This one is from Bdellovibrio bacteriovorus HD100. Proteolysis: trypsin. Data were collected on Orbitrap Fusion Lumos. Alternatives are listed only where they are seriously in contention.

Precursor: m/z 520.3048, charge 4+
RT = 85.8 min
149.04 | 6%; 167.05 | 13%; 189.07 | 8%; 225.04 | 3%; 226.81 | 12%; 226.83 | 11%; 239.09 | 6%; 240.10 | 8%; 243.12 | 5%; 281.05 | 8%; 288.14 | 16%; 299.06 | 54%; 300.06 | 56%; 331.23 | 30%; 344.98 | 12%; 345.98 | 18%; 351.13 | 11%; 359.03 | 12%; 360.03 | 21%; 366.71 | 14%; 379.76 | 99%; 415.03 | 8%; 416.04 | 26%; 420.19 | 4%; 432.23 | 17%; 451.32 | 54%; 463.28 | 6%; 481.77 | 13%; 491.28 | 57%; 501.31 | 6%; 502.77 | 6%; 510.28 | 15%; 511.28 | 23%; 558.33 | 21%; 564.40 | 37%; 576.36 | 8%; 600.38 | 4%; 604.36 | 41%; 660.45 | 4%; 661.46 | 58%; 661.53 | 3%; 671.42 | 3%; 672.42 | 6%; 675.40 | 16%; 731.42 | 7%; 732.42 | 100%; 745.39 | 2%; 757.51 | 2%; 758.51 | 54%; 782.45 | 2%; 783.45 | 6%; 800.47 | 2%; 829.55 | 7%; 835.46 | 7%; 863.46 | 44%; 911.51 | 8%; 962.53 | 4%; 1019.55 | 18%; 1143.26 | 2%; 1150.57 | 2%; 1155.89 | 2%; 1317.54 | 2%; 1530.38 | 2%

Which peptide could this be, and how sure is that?
[+304.2071]-GEIAGMVGMVAPPLK[+304.2071]
P(correct): 99%

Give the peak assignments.
732.42: b5
379.76: y4²⁺
661.46: y3
491.28: b2
451.32: y1
758.51: y4
863.46: b6
604.36: b3
564.40: y2
331.23: y3²⁺
1019.55: b8
288.14: internal GMV
675.40: b4
576.36: a3
189.07: internal GM
835.46: a6
829.55: y5
463.28: a2
962.53: b7

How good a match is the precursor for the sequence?
Expected m/z 520.3054; deviation -1.1 ppm.